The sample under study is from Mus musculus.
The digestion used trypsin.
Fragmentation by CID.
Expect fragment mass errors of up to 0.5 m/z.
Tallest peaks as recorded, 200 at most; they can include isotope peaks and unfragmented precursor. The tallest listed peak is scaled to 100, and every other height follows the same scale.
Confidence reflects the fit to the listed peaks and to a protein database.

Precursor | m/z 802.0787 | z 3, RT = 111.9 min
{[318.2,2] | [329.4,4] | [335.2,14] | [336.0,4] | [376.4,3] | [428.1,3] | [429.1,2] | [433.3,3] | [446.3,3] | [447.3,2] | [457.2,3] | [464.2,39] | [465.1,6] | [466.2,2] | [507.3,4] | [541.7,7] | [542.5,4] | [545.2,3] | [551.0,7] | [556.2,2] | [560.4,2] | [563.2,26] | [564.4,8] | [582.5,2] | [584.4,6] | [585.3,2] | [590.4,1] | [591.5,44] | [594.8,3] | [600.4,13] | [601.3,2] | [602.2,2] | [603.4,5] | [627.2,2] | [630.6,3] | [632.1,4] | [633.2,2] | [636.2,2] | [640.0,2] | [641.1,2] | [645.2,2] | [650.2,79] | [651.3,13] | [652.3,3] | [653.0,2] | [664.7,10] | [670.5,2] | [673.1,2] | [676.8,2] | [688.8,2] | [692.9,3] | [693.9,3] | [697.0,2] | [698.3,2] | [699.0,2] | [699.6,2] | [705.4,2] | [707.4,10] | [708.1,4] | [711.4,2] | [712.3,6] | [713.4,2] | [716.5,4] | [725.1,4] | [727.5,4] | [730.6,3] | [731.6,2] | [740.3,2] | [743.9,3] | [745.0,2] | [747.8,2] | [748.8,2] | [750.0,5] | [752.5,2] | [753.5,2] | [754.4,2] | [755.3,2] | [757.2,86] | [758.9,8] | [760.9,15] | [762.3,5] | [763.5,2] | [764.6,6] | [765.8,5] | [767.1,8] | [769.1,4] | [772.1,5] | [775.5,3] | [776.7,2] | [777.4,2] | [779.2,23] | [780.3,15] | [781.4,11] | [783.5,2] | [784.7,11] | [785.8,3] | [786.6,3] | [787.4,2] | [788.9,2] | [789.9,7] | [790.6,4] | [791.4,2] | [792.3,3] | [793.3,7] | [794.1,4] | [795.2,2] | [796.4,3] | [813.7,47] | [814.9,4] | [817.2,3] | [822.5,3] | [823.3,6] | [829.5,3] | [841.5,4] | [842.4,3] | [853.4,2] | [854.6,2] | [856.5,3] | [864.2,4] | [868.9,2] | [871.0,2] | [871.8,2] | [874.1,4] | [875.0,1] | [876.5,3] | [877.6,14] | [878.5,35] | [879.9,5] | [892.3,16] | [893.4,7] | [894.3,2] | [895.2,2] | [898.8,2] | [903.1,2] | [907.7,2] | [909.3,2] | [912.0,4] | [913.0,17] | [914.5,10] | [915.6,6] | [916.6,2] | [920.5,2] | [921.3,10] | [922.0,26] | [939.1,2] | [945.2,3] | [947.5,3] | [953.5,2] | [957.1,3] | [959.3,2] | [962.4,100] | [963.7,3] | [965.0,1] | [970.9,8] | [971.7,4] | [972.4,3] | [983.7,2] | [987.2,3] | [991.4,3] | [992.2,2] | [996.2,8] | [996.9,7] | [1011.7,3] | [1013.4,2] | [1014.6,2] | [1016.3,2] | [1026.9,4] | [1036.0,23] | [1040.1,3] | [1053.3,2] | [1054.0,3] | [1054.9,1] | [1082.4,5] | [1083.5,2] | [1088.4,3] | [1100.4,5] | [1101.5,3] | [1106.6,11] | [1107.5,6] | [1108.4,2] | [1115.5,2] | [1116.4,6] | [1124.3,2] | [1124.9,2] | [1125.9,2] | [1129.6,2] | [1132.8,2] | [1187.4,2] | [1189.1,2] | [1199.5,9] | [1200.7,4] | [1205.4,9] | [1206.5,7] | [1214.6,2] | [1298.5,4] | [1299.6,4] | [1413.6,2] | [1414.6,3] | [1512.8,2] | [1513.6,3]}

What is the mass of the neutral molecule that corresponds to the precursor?
It comes to 2403.214 Da, via (m/z − 1.00728) × 3.

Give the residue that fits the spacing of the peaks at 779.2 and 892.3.
Peak-to-peak difference 113.1; matches leucine or isoleucine (L/I), residue mass 113.1.

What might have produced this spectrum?
(+229.16)-VVGVQEDGSVVDVLESVEC(+57.02)R (very high)

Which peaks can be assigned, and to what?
[(335.2, "y2"), (464.2, "y3"), (465.1, "y3 iso1"), (563.2, "y4"), (564.4, "y4 iso1"), (584.4, "b4"), (585.3, "b4 iso1"), (591.5, "b10-H2O++"), (600.4, "b10++"), (650.2, "y5"), (651.3, "y5 iso1"), (707.4, "b12++"), (757.2, "b13++"), (779.2, "y6"), (813.7, "b14++"), (841.5, "b6"), (892.3, "y7"), (893.4, "y7 iso1"), (921.3, "b16++"), (962.4, "b17-H2O++"), (991.4, "y8"), (992.2, "y8 iso1"), (1013.4, "b8"), (1014.6, "b8 iso1"), (1036.0, "b18++"), (1106.6, "y9 or b19-H2O++"), (1199.5, "b10"), (1200.7, "b10 iso1"), (1205.4, "y10"), (1206.5, "y10 iso1")]

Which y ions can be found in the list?
y2, y3, y4, y5, y6, y7, y8 and y10.

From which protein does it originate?
Transmembrane protein 132B (Tmem132b, F7BAB2), residues 450 to 469.

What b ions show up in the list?
b4, b6, b8, b10, b12, b13, b14, b16 and b18.